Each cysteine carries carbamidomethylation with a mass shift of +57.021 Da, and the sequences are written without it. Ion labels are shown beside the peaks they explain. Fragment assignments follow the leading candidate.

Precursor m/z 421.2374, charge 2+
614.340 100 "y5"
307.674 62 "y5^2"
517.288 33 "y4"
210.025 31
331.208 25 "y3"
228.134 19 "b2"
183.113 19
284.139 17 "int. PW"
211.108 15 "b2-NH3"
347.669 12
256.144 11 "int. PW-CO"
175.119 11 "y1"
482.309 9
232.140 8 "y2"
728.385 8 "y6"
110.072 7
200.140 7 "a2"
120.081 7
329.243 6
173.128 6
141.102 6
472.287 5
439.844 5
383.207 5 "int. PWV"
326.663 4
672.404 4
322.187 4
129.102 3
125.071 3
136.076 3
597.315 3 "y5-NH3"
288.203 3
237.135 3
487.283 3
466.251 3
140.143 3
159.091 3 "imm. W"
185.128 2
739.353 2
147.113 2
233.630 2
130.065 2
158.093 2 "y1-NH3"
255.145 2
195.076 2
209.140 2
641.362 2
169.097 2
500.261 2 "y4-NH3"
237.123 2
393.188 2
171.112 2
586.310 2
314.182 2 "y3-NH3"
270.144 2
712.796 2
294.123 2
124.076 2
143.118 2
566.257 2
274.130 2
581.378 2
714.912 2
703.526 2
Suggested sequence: INPWVGR [99%]
Explained intensity: 63%
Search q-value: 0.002
Order taken from the database: none

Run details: Sample species: Phaffia rhodozyma. Proteins were cut into peptides with trypsin. Precursors were fragmented using HCD; instrument: Q Exactive HF-X.